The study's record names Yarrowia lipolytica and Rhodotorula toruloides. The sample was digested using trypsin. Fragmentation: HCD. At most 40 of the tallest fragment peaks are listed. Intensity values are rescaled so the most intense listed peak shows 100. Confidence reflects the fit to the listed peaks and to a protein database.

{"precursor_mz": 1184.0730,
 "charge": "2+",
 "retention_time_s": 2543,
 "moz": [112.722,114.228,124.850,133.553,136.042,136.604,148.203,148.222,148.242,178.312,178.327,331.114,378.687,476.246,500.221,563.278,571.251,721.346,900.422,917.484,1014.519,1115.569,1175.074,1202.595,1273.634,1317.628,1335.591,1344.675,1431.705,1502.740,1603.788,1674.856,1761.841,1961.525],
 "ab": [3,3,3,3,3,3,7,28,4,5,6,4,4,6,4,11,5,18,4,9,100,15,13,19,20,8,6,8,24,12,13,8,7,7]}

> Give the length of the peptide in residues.
25 residues in total.

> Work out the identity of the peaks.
{"1014.519": "y10", "1431.705": "y15", "1273.634": "y13", "1202.595": "y12", "721.346": "y7", "1115.569": "y11", "1175.074": "precursor-H2O(2+)", "1603.788": "y17", "1502.740": "y16", "563.278": "y5", "1344.675": "y14", "1761.841": "y19", "476.246": "y4"}

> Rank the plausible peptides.
QFASTASATASAASTPPVSASTNNK - 99%

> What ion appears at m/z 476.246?
m/z 476.246 = y4; the last 4 residues (TNNK), charge 1+.

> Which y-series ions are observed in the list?
y4, y5, y7, y10, y11, y12, y13, y14, y15, y16, y17 and y19.

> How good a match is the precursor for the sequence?
Referenced to the computed m/z of 1184.0748, the error is -1.5 ppm.

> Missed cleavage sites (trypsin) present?
It has none.